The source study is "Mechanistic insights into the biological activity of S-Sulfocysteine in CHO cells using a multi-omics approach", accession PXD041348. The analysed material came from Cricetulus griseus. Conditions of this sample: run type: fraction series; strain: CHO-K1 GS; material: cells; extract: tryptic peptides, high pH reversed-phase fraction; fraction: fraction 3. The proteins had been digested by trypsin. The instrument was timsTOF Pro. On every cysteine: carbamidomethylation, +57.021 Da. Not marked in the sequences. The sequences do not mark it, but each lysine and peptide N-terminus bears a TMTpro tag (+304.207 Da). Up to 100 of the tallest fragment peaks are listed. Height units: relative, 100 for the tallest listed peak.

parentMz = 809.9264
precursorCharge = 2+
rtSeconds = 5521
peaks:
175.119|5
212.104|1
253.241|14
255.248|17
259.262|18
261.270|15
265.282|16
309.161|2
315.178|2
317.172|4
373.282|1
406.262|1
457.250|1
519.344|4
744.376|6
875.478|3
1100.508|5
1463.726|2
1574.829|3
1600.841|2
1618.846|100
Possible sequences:
#1 TLPGSDWTPNAR, 90%
Modifications: only the fixed ones
Chemical formula: C65[13C]7H112N18[15N]2O22
Theoretical neutral mass: 1617.8436 Da
Precursor mass error: -3.3 ppm
Explained intensity: 56%
Bond coverage: 5 of 11
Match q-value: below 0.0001
Fragment assignments:
175.119 → y1
406.262 → b1
457.250 → y4
519.344 → b2
744.376 → y6
875.478 → b6
1100.508 → y10
1618.846 → p